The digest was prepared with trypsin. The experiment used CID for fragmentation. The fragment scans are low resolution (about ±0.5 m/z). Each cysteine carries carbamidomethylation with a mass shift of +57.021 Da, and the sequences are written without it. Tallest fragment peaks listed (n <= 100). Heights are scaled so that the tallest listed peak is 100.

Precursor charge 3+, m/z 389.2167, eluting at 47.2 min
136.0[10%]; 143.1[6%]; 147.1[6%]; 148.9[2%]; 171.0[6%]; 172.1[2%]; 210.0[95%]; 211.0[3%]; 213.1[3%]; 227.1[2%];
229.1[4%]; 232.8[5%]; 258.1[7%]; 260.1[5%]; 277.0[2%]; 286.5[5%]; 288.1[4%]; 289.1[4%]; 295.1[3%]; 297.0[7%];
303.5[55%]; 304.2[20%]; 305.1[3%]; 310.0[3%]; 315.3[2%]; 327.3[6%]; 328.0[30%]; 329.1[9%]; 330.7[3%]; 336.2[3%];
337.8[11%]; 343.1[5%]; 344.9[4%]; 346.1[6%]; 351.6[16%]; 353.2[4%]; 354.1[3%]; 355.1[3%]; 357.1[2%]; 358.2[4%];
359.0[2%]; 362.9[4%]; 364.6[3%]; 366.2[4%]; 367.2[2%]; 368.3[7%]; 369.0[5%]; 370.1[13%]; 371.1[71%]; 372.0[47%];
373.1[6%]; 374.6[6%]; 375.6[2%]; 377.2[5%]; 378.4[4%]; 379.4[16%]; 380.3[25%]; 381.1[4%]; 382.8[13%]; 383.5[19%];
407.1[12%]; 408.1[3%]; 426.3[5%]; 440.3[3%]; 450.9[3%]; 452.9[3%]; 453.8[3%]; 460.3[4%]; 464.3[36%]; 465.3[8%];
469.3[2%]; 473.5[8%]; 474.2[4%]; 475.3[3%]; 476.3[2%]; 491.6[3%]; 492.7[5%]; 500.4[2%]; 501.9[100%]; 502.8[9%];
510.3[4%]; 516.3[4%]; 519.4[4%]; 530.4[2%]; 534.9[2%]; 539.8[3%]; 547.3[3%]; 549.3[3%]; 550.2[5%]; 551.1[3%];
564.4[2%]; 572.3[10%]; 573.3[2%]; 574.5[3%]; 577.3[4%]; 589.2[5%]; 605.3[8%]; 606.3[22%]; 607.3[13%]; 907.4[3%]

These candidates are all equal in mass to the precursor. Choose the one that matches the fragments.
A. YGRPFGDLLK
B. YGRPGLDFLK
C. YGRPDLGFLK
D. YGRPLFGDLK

Choice C (YGRPDLGFLK). The b and y ions that match come to 9 for A, 10 for B, 17 for C and 9 for D.

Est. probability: 99%
What each peak is: imm Y 136.0 | y1 147.1 | y2 260.1 | y6-H2O 2+ 337.8 | b6 2+ 351.6 | b7-H2O 2+ 371.1 | b3 377.2 | b7 2+ 380.3 | precursor-H2O 3+ 383.5 | y3 407.1 | y3 isotope 408.1 | y4 464.3 | y4 isotope 465.3 | y9 2+ 501.9 | b5-NH3 572.3 | b5-NH3 isotope 573.3 | y5 577.3